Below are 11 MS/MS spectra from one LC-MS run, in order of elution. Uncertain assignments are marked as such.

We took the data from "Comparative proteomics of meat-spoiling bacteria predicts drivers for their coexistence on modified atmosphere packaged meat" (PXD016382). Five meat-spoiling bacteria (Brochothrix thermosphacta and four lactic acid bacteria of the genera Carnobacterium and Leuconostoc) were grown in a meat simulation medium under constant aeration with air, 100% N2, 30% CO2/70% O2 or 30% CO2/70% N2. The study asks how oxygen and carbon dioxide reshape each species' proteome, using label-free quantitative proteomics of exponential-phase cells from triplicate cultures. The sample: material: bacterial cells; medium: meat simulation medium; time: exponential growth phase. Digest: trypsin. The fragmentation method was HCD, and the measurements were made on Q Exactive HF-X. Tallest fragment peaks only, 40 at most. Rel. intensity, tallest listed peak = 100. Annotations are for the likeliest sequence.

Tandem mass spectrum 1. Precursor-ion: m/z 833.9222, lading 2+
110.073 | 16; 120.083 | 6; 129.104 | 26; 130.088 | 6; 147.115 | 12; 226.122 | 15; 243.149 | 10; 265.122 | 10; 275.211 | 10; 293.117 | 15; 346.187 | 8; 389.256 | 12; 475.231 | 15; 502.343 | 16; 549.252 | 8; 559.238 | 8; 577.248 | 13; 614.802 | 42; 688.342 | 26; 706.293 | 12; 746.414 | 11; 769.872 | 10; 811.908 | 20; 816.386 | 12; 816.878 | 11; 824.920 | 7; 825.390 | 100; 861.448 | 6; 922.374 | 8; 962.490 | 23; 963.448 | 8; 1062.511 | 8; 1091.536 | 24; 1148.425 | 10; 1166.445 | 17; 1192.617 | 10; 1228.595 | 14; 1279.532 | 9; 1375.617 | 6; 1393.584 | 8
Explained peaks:
- y3, 346.187
- y4, 475.231
- b11, 1192.617
- y9-NH3, 1062.511
- y12-H2O^2+, 688.342
- precursor-H2O^2+, 824.920
- precursor-NH3^2+, 825.390
What it could be:
#1 TTATNVVAYRDENGR (60%)
#2 anything else (40%)

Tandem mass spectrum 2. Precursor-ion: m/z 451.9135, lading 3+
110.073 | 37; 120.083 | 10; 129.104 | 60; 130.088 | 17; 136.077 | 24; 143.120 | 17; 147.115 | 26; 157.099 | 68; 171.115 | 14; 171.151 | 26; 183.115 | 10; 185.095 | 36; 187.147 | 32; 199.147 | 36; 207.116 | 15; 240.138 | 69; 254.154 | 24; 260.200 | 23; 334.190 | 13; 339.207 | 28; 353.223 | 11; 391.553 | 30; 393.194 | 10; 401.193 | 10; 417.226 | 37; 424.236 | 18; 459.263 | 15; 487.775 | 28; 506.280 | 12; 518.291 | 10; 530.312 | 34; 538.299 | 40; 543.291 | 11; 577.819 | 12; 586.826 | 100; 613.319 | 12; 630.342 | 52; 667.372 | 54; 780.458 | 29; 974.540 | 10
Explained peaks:
- y1, 147.115
- y2, 260.200
- y4, 518.291
- y10^2+, 613.319
- y1-NH3, 130.088
- immonium Y, 136.077
What it could be:
#1 KYGMEKVEEIK (90%)

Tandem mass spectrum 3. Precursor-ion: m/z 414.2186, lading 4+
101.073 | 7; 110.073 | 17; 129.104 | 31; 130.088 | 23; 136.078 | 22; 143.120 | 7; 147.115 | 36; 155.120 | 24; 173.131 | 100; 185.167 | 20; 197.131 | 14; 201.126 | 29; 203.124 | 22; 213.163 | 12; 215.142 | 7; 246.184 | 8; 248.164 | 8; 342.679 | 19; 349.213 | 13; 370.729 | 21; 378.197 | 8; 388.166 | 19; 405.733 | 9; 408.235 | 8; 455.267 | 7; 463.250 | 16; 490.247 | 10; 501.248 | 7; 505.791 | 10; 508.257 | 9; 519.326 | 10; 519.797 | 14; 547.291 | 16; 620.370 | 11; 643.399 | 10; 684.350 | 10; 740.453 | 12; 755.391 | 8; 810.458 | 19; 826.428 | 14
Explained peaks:
- y1, 147.115
- y2, 246.184
- y1-NH3, 130.088
- a2, 215.142
- immonium H, 110.073
- immonium Y, 136.078
What it could be:
#1 LEGSYHGHDDALLVK (60%)
#2 anything else (40%)

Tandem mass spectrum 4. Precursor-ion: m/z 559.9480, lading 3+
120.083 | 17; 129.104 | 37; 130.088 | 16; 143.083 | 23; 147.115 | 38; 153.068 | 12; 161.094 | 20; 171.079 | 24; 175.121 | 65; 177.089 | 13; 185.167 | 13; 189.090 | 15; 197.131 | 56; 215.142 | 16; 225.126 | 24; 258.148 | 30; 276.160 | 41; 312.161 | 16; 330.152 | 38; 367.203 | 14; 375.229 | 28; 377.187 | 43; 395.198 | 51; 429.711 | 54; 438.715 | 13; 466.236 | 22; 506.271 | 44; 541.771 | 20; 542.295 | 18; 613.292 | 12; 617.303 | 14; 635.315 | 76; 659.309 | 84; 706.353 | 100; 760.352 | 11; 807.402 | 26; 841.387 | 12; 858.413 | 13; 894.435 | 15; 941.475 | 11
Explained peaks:
- y1, 175.121
- y5, 659.309
- y6, 760.352
- b7^2+, 367.203
- immonium F, 120.083
What it could be:
#1 DKAIASFNATPEEER (90%)

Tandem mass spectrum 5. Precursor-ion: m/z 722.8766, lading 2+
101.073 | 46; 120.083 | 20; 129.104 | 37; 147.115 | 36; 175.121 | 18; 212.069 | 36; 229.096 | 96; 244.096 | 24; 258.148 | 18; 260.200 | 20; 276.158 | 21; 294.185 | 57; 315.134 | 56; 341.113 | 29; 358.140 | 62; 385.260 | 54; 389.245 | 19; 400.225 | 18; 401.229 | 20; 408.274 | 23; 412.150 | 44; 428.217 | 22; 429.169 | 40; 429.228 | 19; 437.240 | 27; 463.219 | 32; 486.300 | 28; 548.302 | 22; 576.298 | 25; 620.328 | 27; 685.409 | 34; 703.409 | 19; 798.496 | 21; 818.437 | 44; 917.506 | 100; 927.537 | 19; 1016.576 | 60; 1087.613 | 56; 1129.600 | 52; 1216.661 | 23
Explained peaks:
- y1, 147.115
- y2, 276.158
- y3, 389.245
- y6, 703.409
- y7, 818.437
- y8, 917.506
- y9, 1016.576
- y10, 1087.613
- y11, 1216.661
- b2, 229.096
- b3, 358.140
- y1-H2O, 129.104
- y2-H2O, 258.148
- b2-NH3, 212.069
- b3-NH3, 341.113
- b4-NH3, 412.150
- NE internal, 244.096
- NEA internal, 315.134
- VVDN internal, 428.217
What it could be:
#1 NNEAVVDNSLIEK (99%)

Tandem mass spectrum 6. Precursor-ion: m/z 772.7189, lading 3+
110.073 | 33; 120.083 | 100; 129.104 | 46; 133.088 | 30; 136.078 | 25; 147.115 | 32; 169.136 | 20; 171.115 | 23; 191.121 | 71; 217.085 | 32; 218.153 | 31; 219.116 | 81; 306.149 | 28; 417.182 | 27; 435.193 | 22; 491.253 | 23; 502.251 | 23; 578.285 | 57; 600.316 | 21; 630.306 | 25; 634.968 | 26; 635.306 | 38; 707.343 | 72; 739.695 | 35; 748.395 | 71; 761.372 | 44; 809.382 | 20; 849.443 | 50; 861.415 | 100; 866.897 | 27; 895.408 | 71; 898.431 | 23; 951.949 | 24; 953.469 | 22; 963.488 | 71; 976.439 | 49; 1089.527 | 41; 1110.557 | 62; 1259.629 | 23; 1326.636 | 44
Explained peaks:
- y1, 147.115
- y5, 635.306
- y7, 861.415
- y8, 976.439
- y9, 1089.527
- y11, 1259.629
- y11^2+, 630.306
- y18^3+, 707.343
- y19^3+, 739.695
- y1-H2O, 129.104
- b16-NH3^2+, 898.431
- a2, 169.136
- immonium H, 110.073
- immonium Y, 136.078
What it could be:
#1 VPHEDTSKYGIIDPEMEVEK (90%)

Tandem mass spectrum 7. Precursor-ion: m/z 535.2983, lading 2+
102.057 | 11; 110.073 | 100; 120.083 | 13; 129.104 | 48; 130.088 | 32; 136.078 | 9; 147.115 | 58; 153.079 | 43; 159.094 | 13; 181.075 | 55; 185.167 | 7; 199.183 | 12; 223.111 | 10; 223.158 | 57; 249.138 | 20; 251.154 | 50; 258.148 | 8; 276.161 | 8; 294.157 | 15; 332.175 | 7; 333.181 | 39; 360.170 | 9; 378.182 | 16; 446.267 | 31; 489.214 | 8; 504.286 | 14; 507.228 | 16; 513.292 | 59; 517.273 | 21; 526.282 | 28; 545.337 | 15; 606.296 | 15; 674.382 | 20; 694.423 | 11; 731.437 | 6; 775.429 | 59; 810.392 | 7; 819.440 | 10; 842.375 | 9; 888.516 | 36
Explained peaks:
- y1, 147.115
- y7, 819.440
- b2, 251.154
- b7, 810.392
- y1-NH3, 130.088
- a2, 223.158
- precursor-H2O^2+, 526.282
- immonium H, 110.073
What it could be:
#1 HIDMIEALK (90%)

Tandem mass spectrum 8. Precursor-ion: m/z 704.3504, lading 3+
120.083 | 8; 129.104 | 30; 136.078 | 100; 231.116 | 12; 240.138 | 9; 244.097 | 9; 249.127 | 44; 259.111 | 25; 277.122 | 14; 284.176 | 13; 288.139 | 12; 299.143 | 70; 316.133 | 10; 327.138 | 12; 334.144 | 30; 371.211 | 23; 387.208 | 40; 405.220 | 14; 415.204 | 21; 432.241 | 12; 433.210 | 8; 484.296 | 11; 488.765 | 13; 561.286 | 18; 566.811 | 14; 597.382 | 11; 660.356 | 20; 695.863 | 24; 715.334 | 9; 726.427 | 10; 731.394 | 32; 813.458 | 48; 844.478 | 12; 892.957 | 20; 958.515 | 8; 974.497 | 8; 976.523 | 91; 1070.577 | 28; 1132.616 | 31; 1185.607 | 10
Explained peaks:
- y3, 432.241
- y4, 561.286
- y5, 660.356
- y6, 731.394
- y7, 844.478
- y9, 1070.577
- y10, 1185.607
- y16^2+, 892.957
- y17^2+, 974.497
- b2, 327.138
- a2, 299.143
- GDA internal, 244.097
- VEW internal, 415.204
- immonium Y, 136.078
What it could be:
#1 YYGDAVEKDPEIAVEWAR (90%)
Another precursor seems to contribute: EFGVYSELLSHK, 2+, precursor 704.87. Ions: b2 277.122, y2 284.176, b3 334.144, y3 371.211, y4 484.296, y5 597.382, y6 726.427, y7 813.458, y8 976.523, y10 1132.616

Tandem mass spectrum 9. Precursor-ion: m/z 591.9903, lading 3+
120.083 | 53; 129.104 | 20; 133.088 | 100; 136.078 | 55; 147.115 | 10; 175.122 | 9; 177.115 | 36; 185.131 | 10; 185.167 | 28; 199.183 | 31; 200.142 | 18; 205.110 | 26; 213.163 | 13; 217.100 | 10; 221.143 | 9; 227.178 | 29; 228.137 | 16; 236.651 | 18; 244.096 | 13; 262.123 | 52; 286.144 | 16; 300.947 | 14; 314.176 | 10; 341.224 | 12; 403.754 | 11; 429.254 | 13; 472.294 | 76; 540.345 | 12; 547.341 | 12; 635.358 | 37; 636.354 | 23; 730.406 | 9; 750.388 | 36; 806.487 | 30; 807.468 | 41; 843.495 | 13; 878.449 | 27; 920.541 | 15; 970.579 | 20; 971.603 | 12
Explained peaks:
- y1, 175.122
- y4, 472.294
- y4^2+, 236.651
- y5, 635.358
- y6, 750.388
- y8, 878.449
- b2, 227.178
- b5, 540.345
- y4-NH3^2+, 228.137
- b8-H2O, 807.468
- a2, 199.183
- DGA internal, 244.096
- LDG internal, 286.144
- IAE internal, 314.176
- immonium Y, 136.078
What it could be:
#1 ILIAELDGAGADYPLSR (90%)

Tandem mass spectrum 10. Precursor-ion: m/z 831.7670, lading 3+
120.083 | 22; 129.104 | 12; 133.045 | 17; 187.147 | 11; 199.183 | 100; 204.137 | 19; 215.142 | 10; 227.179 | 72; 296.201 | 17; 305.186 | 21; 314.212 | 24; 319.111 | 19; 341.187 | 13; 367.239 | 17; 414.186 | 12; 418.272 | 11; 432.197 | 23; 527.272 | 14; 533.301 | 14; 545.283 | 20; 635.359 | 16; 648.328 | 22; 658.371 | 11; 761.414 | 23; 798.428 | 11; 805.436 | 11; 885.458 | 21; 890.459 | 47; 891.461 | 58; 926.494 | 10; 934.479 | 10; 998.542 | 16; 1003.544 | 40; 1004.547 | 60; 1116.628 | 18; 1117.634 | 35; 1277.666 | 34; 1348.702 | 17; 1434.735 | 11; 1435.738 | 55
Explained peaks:
- y5, 635.359
- y6, 798.428
- y7, 885.458
- y8, 998.542
What it could be:
#1 EHQAAC[+57.0215]IETIQTLISYPSYLR (60%)
#2 anything else (40%)

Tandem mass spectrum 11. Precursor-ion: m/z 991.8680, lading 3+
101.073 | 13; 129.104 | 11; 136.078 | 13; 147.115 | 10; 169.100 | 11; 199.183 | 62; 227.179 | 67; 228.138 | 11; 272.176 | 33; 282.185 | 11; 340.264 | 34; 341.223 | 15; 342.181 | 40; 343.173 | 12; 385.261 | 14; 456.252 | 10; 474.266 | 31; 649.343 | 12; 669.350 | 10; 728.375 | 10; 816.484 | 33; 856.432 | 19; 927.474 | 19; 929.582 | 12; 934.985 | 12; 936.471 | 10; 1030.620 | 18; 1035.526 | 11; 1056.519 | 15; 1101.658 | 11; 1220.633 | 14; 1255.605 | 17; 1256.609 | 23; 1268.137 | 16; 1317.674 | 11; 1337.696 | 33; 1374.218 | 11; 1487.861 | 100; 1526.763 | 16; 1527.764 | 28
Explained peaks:
- y1, 147.115
- y6, 728.375
- y8, 856.432
- y9, 927.474
- y10, 1056.519
- y13, 1337.696
- y13^2+, 669.350
- y23^2+, 1268.137
- y24^2+, 1317.674
- y25^2+, 1374.218
- b2, 227.179
- b3, 340.264
- y1-H2O, 129.104
- a2, 199.183
- PAL internal, 282.185
- immonium Y, 136.078
What it could be:
#1 IIIVTSFIDDEKVYPALEAGASSYMLK (90%)